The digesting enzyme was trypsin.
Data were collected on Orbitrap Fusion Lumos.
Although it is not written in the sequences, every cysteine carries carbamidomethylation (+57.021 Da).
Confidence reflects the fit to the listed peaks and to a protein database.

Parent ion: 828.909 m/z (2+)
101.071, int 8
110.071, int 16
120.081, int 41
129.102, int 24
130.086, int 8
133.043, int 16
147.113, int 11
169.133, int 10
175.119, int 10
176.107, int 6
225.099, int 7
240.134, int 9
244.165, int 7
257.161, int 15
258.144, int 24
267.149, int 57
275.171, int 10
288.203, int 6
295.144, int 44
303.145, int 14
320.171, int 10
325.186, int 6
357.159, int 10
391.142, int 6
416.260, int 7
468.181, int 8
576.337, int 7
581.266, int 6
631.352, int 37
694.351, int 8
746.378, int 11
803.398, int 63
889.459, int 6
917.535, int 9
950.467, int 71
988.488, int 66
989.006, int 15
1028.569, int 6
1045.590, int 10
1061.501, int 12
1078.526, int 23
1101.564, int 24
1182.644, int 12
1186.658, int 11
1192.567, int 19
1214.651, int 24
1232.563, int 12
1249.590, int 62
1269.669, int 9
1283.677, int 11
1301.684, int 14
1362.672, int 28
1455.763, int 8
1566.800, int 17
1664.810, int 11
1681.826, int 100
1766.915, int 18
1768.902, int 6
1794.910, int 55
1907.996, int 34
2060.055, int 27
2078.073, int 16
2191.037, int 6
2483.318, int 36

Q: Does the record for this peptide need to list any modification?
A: No, none.

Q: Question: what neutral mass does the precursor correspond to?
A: Neutral mass: 1655.803 Da; formula: (m/z − 1.00728) × 2.

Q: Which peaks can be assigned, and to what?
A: immonium Q = 101.07, immonium F = 120.08, y1 = 175.12, a2 = 267.15, y2 = 288.20, b2 = 295.14, y3 = 416.26, y5 = 631.35, y6 = 746.38, y7 = 803.40, y8 = 950.47, y9-NH3 = 1061.50, y9 = 1078.53, y10 = 1192.57, y11-NH3 = 1232.56, y11 = 1249.59, y12 = 1362.67

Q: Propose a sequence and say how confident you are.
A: FFLGNQFGDSQQLR, almost certain

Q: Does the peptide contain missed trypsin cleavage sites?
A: Count: 0.